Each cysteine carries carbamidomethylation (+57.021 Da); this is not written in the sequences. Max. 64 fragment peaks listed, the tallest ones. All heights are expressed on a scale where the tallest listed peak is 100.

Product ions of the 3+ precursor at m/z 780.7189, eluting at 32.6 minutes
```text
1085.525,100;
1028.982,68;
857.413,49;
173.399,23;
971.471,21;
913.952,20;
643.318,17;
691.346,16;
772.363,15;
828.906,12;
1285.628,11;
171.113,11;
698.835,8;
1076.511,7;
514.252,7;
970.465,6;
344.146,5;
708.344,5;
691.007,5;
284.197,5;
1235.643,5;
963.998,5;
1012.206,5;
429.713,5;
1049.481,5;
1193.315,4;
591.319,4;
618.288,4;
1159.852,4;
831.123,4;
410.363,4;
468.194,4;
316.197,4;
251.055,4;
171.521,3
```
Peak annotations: 171.113 = b2 | 284.197 = b3 | 344.146 = int. IDD | 429.713 = y7^2 | 514.252 = b5 | 643.318 = y11^2 | 698.835 = y12-H2O^2 | 772.363 = y13^2 | 828.906 = y14^2 | 857.413 = y15^2 | 913.952 = y16^2 | 970.465 = b18^2 | 971.471 = y17^2 | 1028.982 = y18^2 | 1076.511 = y19-H2O^2 | 1085.525 = y19^2 | 1285.628 = y11
Call: AVIDDLGLEEPSKDPTQMRPE - 0.99
Explained intensity: 78% | Bond coverage: 10 of 20 | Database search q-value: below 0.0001 | Organism: Ferrimicrobium acidiphilum | Cleavage: one end was not made by the enzyme

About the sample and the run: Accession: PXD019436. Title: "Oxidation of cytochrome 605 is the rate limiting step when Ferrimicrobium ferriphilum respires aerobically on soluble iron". Material from Ferrimicrobium acidiphilum DSM 19497 was analysed. Recorded for this sample: run type: fraction series; strain: DSM 19497; material: cells; fraction: basic reverse phase fraction 06. Digestion protease: trypsin. Peptides were fragmented with HCD and the spectra were recorded on Orbitrap Fusion.